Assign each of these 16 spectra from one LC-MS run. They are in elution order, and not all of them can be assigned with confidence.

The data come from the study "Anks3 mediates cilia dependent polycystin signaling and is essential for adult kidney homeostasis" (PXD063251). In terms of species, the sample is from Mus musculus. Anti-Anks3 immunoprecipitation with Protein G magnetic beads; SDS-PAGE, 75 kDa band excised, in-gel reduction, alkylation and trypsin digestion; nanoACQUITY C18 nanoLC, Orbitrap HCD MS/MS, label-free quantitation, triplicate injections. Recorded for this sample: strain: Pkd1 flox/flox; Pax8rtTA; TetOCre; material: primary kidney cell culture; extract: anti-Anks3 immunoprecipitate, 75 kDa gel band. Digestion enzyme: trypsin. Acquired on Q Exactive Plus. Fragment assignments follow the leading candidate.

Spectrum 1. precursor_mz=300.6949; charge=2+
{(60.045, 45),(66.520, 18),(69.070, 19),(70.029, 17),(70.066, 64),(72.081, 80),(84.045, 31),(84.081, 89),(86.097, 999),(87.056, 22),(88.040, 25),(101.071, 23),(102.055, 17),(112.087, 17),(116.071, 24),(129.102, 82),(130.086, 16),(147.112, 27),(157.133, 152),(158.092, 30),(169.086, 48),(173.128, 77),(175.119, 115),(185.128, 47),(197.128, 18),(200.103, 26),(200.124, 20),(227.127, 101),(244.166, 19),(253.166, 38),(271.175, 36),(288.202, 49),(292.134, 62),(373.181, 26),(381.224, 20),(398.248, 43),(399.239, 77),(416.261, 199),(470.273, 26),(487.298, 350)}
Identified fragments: no ion series assigned
First choice: no peptide assigned

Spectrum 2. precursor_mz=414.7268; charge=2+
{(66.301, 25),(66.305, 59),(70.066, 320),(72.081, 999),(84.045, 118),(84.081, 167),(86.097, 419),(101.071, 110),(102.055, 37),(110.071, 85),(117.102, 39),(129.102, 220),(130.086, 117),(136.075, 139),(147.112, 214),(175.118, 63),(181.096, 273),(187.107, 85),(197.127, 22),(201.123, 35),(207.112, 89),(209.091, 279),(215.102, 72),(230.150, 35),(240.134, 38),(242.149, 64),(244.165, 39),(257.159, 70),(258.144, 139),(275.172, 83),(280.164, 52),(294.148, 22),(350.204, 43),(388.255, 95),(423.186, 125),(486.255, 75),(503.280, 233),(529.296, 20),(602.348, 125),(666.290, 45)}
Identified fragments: 147.112 y1 +K | 275.172 y2 +Q | 388.255 y3 +L | 503.280 y4 +D | 602.348 y5 +V | 350.204 y6^2 +P | 129.102 y1-H2O | 130.086 y1-NH3 | 257.159 y2-H2O | 258.144 y2-NH3 | 486.255 y4-NH3 | 209.091 b2-H2O | 423.186 b4-H2O | 102.055 a1 | 187.107 int(VD-CO) | 197.127 int(PV) | 215.102 int(VD) | 242.149 int(LQ) | 70.066 immonium P | 72.081 immonium V | 84.045 immonium E-H2O | 84.081 immonium K-NH3 | 86.097 immonium L/I | 101.071 immonium Q
First choice: EPVDLQK [98%]
Modifications: none
Intensity explained: 80%
Order not shown by the fragments: none

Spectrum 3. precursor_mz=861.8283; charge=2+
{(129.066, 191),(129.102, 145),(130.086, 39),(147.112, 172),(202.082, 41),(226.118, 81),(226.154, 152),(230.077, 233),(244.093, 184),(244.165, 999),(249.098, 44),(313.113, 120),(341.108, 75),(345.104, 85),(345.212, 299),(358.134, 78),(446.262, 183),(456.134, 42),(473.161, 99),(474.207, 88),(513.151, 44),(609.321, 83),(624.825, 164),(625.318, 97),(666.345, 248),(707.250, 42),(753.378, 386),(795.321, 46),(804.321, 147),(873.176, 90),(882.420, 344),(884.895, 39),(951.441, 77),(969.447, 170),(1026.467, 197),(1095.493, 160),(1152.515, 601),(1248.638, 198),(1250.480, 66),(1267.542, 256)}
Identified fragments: no ion series assigned
First choice: unidentified

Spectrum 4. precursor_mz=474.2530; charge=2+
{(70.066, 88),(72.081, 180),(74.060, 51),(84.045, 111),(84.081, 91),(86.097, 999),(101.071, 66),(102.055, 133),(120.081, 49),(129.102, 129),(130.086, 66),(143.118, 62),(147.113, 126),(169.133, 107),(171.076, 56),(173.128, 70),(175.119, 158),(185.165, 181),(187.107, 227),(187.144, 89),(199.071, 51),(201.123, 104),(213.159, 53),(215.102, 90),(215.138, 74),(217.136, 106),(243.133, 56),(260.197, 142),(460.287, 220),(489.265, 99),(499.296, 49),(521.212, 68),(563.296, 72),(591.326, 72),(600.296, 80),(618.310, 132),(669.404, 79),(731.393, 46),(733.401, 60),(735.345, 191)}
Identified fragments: 175.119 y1 +R | 563.296 y4 +M[Oxidation]QL | 733.401 y6 +AV | 215.102 b2 +DV | 499.296 y4-CH4SO | 669.404 y6-CH4SO | 187.107 a2 | 72.081 immonium V | 84.045 immonium Q-NH3 | 86.097 immonium L/I | 101.071 immonium Q
First choice: DVAVM[Oxidation]QLR [35%] / other [65%]

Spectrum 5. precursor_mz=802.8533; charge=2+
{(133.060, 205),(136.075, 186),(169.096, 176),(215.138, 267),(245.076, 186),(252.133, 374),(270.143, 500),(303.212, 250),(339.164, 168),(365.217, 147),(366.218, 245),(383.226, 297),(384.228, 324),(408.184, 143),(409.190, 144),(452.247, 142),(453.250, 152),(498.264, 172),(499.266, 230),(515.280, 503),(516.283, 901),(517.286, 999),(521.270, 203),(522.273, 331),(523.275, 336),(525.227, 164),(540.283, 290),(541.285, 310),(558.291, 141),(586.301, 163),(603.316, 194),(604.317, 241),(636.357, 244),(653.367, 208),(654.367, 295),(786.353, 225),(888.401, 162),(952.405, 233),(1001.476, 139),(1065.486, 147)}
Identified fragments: 888.401 y8 | 169.096 b2 +AP
First choice: APSSESSAPSHSMSSR [45%] / other [55%]

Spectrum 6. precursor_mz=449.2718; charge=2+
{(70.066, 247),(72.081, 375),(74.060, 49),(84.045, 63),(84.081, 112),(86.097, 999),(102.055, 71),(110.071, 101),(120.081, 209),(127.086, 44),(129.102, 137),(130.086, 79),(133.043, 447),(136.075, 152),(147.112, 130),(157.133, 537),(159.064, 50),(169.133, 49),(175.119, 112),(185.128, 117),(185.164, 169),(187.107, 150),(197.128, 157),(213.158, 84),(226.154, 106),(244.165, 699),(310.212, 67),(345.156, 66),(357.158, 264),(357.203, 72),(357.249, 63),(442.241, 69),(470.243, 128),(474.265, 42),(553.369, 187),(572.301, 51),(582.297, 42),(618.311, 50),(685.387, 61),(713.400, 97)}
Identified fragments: no ion series assigned
First choice: no peptide assigned

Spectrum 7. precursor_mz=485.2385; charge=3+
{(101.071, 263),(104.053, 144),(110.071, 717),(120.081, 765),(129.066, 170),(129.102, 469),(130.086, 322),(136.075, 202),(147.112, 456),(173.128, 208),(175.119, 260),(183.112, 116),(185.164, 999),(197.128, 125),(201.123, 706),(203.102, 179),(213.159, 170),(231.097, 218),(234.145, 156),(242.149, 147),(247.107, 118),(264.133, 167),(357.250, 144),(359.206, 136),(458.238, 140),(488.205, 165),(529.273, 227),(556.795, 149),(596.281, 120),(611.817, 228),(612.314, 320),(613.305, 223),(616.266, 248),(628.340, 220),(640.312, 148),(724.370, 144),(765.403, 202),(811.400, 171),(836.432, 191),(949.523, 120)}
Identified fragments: no ion series assigned
First choice: unassigned

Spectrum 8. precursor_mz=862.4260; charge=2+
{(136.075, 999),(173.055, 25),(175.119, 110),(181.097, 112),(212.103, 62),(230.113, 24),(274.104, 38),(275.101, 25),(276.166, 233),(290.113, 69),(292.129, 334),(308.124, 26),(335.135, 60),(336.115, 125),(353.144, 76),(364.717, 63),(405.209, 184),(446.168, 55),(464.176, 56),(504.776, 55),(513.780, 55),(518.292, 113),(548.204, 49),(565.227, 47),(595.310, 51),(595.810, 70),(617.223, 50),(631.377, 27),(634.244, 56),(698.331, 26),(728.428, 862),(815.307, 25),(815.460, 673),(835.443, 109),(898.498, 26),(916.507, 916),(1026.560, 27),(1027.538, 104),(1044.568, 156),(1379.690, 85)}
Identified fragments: no ion series assigned
First choice: unknown

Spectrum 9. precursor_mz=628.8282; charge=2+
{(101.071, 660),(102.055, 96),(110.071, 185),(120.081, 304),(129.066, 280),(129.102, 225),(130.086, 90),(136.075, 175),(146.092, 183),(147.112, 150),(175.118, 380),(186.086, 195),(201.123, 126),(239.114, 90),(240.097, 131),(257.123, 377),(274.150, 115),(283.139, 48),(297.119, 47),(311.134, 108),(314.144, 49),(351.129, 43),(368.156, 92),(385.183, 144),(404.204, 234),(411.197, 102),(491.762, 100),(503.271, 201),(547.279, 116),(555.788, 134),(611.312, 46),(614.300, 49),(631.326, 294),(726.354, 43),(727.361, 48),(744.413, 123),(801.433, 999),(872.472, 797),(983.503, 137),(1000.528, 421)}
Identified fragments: no ion series assigned
First choice: no confident match

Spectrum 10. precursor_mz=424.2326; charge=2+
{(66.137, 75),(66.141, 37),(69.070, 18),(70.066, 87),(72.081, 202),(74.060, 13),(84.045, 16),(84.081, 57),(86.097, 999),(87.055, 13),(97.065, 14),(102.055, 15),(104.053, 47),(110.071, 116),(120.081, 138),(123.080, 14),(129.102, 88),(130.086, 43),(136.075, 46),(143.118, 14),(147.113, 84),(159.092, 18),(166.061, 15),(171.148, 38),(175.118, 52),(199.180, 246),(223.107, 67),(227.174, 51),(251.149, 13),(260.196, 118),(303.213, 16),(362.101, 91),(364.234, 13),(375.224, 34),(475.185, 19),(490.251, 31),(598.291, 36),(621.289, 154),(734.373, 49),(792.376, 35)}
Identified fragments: 147.113 y1 +K | 260.196 y2 +L | 375.224 y3 +D | 490.251 y4 +D | 621.289 y5 +M | 734.373 y6 +L | 227.174 b2 +LL | 129.102 y1-H2O | 130.086 y1-NH3 | 199.180 a2 | 362.101 int(MDD) | 475.185 int(LMDD) | 84.081 immonium K-NH3 | 86.097 immonium L/I | 104.053 immonium M
First choice: LLMDDLK [98%]
Modifications: none
Intensity explained: 65%
Order not shown by the fragments: none

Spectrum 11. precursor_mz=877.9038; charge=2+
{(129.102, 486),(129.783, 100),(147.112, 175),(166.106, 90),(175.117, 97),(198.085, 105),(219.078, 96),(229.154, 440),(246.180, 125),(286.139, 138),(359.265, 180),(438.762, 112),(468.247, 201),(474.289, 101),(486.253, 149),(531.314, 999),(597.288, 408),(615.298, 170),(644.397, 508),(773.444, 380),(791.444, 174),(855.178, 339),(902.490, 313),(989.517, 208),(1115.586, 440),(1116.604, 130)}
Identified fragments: no ion series assigned
First choice: not identified

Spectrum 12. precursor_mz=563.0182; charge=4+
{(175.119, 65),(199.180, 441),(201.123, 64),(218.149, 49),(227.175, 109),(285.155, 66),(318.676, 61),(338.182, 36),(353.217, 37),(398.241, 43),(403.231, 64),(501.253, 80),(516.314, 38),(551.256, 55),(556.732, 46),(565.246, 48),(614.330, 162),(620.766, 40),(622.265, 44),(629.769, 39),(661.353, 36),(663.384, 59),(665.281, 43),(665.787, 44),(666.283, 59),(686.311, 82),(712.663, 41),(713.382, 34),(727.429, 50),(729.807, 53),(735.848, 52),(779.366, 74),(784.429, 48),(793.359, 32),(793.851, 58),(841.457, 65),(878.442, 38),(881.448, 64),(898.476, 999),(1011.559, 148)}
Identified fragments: no ion series assigned
First choice: none found

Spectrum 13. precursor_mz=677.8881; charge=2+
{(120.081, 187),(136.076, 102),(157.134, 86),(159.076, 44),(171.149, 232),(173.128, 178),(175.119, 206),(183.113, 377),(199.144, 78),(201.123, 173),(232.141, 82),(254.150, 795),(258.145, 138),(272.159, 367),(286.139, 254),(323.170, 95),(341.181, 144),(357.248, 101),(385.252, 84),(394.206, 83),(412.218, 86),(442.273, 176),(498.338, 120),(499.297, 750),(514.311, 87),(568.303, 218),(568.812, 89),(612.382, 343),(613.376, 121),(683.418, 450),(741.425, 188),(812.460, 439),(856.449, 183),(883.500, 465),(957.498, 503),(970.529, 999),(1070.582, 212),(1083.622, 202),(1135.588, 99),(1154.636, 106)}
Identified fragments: no ion series assigned
First choice: unidentified

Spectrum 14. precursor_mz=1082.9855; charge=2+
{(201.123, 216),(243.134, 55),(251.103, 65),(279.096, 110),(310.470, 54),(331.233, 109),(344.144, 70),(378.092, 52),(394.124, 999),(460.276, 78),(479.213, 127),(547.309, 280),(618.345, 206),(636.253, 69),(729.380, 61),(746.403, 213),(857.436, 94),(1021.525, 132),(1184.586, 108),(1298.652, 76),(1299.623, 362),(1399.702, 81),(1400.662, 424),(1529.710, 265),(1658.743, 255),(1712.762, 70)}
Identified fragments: no ion series assigned
First choice: no reliable match

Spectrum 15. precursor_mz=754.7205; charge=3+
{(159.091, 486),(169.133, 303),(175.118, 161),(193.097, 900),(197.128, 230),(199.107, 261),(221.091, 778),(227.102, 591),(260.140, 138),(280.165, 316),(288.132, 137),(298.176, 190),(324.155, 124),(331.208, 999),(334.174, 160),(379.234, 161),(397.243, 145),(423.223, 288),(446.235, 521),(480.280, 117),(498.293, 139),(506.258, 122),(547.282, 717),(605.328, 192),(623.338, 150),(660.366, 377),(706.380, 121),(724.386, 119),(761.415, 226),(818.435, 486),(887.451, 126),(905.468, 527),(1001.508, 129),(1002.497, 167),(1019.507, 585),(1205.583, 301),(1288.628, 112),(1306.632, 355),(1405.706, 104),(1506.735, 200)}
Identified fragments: no ion series assigned
First choice: not identified

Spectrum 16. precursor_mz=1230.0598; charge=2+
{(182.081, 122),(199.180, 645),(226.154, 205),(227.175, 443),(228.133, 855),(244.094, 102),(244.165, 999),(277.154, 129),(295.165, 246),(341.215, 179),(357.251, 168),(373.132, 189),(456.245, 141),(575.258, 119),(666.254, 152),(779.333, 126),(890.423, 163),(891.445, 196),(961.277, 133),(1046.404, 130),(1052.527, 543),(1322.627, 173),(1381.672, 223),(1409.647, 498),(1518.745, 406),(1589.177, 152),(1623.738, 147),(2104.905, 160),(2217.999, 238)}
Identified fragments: no ion series assigned
First choice: no confident match